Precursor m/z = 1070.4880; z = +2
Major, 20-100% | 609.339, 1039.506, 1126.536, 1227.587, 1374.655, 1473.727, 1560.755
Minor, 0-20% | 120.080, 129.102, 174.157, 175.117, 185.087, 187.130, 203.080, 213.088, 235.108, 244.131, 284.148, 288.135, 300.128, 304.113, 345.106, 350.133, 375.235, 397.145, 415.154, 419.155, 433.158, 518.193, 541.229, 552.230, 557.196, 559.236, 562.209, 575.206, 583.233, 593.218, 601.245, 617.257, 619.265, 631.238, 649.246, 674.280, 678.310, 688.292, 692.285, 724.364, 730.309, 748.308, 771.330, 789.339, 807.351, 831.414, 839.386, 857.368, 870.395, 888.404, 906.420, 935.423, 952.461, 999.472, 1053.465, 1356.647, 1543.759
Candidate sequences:
#1 ETSDFSVFTSSIDDAYSLR | secure
Modified residues: none
Molecular formula: C93H138N22O36
Error: -1.4 ppm
Backbone bonds with an ion: 13 of 18
Stretches of unproven order: E1-D4, A15-Y16, S17-L18
Fragment assignments:
* 1374.655 = y12
* 1227.587 = y11
* 1126.536 = y10
* 1560.755 = y14
* 1473.727 = y13
* 1039.506 = y9
* 609.339 = y5
* 724.364 = y6
* 839.386 = y7
* 120.080 = imm. F
* 952.461 = y8
* 649.246 = b6-H2O
* 1356.647 = y12-H2O
* 175.117 = y1
* 433.158 = b4
* 562.209 = b5-H2O
* 213.088 = b2-H2O
* 375.235 = y3
* 748.308 = b7-H2O
* 350.133 = int(SDF)
* 235.108 = int(FS)
* 304.113 = int(TSD)

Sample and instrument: Protease for the digest: trypsin.